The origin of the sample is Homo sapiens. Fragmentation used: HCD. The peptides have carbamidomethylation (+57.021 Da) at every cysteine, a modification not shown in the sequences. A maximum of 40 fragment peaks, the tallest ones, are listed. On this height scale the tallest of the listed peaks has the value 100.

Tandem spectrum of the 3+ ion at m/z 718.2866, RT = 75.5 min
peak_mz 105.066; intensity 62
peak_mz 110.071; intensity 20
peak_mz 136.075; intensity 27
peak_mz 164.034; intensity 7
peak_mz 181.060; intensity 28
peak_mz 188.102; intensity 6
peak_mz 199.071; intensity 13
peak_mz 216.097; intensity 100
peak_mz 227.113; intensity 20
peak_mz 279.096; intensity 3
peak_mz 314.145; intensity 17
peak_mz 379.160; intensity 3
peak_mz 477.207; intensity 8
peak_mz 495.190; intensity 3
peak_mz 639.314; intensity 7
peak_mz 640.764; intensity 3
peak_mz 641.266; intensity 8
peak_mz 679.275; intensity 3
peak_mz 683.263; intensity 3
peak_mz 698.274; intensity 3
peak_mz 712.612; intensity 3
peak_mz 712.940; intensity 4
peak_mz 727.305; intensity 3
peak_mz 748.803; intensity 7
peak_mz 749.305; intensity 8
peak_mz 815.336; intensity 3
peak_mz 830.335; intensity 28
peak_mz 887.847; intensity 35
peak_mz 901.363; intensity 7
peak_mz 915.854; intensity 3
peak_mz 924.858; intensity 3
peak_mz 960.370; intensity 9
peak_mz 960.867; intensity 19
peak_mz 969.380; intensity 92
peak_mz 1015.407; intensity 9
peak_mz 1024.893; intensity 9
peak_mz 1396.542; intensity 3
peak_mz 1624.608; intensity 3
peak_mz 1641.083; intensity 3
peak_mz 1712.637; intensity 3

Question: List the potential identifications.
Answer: SQYDYTDHQNSSSYYSHA
Conf.: near certain, 99%
Alternatives: n/a

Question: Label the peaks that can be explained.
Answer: 110.071 imm H; 136.075 imm Y; 188.102 a2; 199.071 b2-NH3; 216.097 b2; 227.113 y2; 279.096 int. YD; 314.145 y3; 379.160 b3; 477.207 y4; 495.190 int. DHQN; 640.764 y11²⁺; 698.274 y12²⁺; 712.612 precursor-NH3³⁺; 712.940 precursor-NH3³⁺ isotope; 727.305 y6; 748.803 y13²⁺; 749.305 y13²⁺ isotope; 830.335 y14²⁺; 887.847 y15²⁺; 901.363 y8; 960.370 y16-H2O²⁺; 960.867 y16-NH3²⁺; 969.380 y16²⁺; 1015.407 y9; 1024.893 y17-NH3²⁺